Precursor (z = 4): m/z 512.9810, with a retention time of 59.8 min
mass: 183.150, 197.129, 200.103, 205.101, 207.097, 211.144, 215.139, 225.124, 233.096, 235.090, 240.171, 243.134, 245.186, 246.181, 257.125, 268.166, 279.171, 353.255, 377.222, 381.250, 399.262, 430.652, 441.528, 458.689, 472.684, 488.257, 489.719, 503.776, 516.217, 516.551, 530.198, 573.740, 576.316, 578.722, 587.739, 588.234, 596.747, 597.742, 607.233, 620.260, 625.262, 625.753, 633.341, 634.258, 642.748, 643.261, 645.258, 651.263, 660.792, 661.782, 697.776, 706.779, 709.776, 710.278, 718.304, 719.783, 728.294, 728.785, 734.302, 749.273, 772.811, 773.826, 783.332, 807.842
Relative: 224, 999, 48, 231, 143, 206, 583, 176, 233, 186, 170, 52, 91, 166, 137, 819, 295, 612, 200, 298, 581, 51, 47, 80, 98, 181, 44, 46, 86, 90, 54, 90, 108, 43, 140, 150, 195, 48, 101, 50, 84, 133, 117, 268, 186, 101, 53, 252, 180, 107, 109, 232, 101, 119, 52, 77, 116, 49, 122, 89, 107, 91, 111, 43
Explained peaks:
m/z 246.181: y2 +VK
m/z 377.222: y3 +M
m/z 576.316: y5 +AQ
m/z 633.341: y6 +G
m/z 596.747: y10^2
m/z 660.792: y11^2 +K
m/z 718.304: y12^2 +D
m/z 243.134: b2 +EI
m/z 643.261: b10^2
m/z 772.811: b13^2 +MGA
m/z 488.257: y4-17
m/z 587.739: y10-18^2
m/z 588.234: y10-17^2
m/z 773.826: y13-18^2
m/z 225.124: b2-18
m/z 634.258: b10-18^2
m/z 728.294: b12-18^2
m/z 728.785: b12-17^2
m/z 215.139: a2
m/z 257.125: internal GAQ
Plausible peptides:
1) EIELEDKFENMGAQMVK, carrying a calcium ion in place of two protons (+37.947 Da) at an undetermined site (highly likely)
Observed mass: 2047.895 Da

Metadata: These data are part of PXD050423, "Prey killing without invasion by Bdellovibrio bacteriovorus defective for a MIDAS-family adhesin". Experimental condition: organism: Escherichia coli prey with Bdellovibrio bacteriovorus predator; strain: B. bacteriovorus HD100 Δbd0875 on E. coli S17-1; material: empty bdelloplasts enriched by Percoll gradient; genotype: predator deletion of bd0875 (MIDAS adhesin). The digest was prepared with trypsin. Instrument and fragmentation method: Q Exactive, HCD.